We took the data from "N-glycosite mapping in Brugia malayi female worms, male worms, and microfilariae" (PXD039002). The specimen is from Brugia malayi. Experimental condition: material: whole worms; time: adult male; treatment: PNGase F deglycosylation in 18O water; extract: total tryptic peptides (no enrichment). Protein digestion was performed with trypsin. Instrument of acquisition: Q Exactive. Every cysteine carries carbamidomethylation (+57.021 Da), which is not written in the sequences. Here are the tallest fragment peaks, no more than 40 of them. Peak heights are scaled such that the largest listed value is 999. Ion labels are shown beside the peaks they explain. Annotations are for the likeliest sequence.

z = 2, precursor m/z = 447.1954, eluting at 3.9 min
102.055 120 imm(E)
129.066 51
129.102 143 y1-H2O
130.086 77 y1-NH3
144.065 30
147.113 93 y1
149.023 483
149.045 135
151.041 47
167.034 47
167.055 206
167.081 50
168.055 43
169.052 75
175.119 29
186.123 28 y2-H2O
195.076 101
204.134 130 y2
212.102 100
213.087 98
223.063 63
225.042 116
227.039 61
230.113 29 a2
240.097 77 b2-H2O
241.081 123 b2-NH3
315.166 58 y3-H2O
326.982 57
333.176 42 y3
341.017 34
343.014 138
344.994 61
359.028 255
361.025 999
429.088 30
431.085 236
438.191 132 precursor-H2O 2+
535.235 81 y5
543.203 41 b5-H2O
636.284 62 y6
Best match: QETSDEGK (confident)
Modifications: none; Mass error: -1.3 ppm; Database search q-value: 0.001; Order taken from the database: Q1-E2, S4-D5